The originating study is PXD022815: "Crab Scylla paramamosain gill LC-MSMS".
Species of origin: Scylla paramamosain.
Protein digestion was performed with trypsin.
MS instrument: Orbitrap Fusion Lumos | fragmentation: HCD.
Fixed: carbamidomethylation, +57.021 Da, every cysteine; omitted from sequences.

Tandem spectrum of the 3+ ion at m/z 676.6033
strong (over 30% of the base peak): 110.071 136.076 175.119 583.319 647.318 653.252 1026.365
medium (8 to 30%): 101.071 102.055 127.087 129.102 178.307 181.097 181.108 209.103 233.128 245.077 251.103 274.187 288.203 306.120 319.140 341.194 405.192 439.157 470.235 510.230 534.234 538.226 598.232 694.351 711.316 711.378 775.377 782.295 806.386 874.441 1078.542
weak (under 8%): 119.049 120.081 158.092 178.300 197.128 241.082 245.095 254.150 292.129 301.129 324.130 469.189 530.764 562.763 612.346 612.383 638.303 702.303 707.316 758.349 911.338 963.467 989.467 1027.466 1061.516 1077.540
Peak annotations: 101.07 imm(Q), 102.06 imm(E), 110.07 imm(H), 136.08 imm(Y), 158.09 y1-NH3, 175.12 y1, 181.11 a2, 209.10 b2, 245.08 internal DE, 292.13 internal YQ, 306.12 b3-H2O, 324.13 b3, 405.19 y3-CH4SO, 439.16 b4, 469.19 y3, 510.23 a5, 534.23 y4-CH4SO, 538.23 b5, 598.23 y4, 647.32 y5-CH4SO, 653.25 b6, 711.32 y5, 775.38 y6-CH4SO, 782.30 b7, 911.34 b8, 1026.37 b9
Match: HADDVDEEDYQLEM[+15.9949]M[+15.9949]R [very strong]
Modified residues: oxidation on M14 and oxidation on M15; Molecular formula: C81H122N22O35S2; Mass error: -0.2 ppm; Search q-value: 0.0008; Protein match: Eukaryotic translation initiation factor 3 subunit H (O3P69_000752, A0AAW0US50); Organism: Scylla paramamosain; Neutral mass: 2026.788 Da; Order taken from the database: H1-A2, Y10-Q11